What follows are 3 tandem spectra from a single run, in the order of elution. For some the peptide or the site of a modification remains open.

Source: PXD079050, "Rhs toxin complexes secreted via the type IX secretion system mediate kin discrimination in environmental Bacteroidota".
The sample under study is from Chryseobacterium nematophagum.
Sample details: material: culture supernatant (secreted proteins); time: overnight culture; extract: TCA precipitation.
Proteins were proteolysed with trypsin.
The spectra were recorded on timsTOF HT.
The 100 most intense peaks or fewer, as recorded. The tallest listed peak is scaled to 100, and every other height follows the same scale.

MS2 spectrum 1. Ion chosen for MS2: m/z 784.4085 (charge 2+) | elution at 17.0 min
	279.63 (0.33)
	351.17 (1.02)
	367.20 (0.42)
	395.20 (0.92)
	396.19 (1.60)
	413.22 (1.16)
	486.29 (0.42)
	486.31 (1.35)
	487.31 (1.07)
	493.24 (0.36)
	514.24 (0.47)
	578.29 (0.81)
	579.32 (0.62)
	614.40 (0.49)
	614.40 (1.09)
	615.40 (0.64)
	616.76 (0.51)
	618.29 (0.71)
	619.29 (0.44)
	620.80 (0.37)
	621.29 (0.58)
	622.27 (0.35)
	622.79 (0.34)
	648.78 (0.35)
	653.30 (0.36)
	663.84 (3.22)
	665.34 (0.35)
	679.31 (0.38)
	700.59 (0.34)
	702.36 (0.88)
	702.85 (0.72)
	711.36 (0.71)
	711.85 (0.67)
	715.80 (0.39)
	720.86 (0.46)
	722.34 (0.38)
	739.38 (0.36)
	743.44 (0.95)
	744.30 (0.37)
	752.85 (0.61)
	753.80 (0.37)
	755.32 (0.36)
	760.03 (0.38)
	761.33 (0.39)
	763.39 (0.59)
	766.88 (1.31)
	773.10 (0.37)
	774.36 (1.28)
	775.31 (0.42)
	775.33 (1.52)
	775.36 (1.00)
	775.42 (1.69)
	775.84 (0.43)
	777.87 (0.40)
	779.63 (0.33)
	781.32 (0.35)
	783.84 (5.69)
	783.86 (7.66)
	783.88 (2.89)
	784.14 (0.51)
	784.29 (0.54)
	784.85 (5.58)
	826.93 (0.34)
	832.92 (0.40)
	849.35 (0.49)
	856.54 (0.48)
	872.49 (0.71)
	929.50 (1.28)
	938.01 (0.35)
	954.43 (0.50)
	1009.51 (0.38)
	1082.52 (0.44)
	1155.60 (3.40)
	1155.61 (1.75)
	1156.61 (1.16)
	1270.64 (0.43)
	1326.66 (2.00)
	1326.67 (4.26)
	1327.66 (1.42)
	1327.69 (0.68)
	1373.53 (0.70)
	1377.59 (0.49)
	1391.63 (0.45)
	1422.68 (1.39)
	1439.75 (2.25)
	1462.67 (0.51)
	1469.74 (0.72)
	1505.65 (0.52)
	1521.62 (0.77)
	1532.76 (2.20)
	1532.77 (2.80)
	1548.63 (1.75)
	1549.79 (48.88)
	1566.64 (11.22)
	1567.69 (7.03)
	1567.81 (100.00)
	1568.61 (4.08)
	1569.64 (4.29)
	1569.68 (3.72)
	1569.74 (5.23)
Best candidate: QIGNPEGEEKPNKK (90%)
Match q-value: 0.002
Peak annotations: 486.31 y4, 614.40 y5 +K, 743.44 y6 +E, 872.49 y7 +E, 929.50 y8 +G, 1155.60 y10 +PE, 1326.66 y12 +GN, 663.84 y12^2, 1439.75 y13 +I, 413.22 b4, 954.43 b9, 1082.52 b10 +K, 711.36 b13^2 +PNK, 395.20 b4-H2O, 396.19 b4-NH3, 493.24 b5-NH3, 622.27 b6-NH3, 679.31 b7-NH3, 702.36 b13-H2O^2, 702.85 b13-NH3^2, 1567.81 precursor, 615.40 y5 isotope, 711.85 b13^2 isotope, 1156.61 y10 isotope, 1327.66 y12 isotope

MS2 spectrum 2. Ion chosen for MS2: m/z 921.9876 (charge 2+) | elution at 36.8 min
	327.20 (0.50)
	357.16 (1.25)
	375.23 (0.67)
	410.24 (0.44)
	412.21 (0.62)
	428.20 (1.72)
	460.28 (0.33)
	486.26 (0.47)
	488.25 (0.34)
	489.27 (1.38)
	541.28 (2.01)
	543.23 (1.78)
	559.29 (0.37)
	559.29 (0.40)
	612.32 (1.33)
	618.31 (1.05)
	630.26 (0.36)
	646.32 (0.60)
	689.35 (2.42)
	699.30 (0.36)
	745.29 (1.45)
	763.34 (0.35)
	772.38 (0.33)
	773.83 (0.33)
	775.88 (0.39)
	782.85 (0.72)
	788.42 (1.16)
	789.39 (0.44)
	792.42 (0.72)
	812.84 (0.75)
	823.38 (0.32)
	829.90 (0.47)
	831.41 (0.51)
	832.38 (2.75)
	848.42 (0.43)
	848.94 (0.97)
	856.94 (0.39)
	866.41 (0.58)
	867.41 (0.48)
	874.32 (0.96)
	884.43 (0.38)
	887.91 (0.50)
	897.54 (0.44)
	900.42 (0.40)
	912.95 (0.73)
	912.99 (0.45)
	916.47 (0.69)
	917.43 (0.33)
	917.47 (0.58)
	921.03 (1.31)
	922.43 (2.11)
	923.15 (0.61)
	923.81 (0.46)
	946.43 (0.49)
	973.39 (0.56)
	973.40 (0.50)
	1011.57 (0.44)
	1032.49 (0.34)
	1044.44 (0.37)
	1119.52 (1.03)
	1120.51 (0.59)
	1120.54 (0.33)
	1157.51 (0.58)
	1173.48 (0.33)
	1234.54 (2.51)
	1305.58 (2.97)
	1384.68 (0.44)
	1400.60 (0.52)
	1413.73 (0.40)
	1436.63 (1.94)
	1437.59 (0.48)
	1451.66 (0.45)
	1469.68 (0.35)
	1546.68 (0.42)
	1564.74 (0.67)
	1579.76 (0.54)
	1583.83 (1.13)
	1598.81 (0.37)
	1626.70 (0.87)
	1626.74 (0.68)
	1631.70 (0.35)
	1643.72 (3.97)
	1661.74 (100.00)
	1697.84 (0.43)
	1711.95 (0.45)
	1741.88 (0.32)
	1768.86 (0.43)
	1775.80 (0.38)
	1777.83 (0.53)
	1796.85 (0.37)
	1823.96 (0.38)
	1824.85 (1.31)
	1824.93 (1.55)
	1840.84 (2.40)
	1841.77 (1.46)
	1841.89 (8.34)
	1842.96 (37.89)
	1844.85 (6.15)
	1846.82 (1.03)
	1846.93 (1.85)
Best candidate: MKGLQ(deam)SGENPDLIVNVK (35%); else none of these (65%)
Peak annotations: 897.54 y8, 1011.57 y9 +N, 1413.73 y13, 1583.83 y15 +GL, 792.42 y15^2, 1711.95 y16 +K, 559.29 b5, 646.32 b6 +S, 832.38 b8 +GE, 946.43 b9 +N, 1384.68 b13, 848.94 b16^2 +VNV, 541.28 b5-H2O, 1579.76 b15-H2O, 912.99 precursor-H2O^2, 1842.96 precursor

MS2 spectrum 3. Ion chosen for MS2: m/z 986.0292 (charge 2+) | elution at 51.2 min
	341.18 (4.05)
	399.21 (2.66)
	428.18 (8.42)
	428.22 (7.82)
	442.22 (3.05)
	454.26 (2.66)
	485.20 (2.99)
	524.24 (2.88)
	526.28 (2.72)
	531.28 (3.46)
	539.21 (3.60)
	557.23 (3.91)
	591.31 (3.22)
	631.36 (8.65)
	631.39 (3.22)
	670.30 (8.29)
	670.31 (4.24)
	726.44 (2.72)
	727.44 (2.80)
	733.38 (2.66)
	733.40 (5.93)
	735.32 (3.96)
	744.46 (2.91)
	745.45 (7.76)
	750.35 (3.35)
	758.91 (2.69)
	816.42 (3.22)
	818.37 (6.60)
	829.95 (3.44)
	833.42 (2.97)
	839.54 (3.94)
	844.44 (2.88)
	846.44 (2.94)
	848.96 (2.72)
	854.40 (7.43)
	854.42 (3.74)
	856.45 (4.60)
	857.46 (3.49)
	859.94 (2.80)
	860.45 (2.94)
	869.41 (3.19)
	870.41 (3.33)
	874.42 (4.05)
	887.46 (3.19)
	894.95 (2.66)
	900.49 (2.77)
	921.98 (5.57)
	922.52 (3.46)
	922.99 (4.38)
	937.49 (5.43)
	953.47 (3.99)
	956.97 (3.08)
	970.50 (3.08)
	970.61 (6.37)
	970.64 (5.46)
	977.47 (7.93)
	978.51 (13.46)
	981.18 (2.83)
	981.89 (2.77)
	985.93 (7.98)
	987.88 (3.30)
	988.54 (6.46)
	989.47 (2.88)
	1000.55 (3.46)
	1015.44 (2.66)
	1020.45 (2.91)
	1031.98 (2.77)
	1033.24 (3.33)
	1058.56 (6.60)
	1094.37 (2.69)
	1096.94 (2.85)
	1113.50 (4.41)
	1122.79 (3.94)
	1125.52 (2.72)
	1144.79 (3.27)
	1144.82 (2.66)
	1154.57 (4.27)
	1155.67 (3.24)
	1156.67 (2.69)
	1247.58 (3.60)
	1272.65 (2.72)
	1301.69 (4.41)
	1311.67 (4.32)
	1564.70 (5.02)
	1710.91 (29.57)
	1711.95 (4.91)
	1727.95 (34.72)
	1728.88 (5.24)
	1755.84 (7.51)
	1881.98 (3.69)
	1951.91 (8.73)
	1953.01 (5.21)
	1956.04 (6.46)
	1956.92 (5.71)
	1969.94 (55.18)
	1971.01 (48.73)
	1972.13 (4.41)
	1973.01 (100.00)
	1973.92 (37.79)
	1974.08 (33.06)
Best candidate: ENPSEIDSQLLINGVITK via the M+1 peak (50%); else none of these (50%)
Peak annotations: 631.39 y6, 744.46 y7 +I, 970.64 y9 +LL, 428.18 b4, 557.23 b5 +E, 670.30 b6 +I, 1113.50 b10, 726.44 y7-H2O, 727.44 y7-NH3, 839.54 y8-H2O, 539.21 b5-H2O